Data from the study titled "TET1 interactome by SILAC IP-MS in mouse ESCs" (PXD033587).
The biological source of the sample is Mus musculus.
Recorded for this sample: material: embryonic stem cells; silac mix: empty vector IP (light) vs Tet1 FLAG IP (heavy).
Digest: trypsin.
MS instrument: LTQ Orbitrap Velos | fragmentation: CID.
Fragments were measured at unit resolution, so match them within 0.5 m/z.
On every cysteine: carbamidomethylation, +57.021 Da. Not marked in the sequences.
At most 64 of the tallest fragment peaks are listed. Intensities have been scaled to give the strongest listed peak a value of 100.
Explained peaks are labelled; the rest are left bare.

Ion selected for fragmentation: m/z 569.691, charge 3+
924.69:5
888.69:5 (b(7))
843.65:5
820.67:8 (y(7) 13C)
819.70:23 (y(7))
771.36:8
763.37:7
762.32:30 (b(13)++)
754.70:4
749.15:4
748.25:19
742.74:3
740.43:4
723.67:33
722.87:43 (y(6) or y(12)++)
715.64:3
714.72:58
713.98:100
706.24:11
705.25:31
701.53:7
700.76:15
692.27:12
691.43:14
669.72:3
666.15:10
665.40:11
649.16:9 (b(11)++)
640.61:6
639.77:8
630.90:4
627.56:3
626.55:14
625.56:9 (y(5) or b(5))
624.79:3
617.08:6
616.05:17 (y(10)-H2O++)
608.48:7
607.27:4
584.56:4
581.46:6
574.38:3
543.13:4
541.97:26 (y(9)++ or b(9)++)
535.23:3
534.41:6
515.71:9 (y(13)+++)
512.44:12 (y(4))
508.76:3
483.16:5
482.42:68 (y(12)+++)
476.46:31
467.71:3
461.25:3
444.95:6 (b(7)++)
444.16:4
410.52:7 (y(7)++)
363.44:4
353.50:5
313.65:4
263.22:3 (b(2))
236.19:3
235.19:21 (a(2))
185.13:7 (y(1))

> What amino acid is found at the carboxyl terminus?
Arginine, R.

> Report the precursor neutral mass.
M = (m/z − 1.00728) × 3 = 1706.051 Da.

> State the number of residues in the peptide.
Its length is 14 residues.

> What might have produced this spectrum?
YVPVR[Label:13C(6)15N(4)]PR[Label:13C(6)15N(4)]PPITLLR[Label:13C(6)15N(4)], 0.99

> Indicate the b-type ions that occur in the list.
b2, b7, b11 and b13.

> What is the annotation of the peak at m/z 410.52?
Peak m/z 410.52 -> y(7)++: the last 7 residues (PPITLLR), charge 2+.

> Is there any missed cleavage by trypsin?
Zero.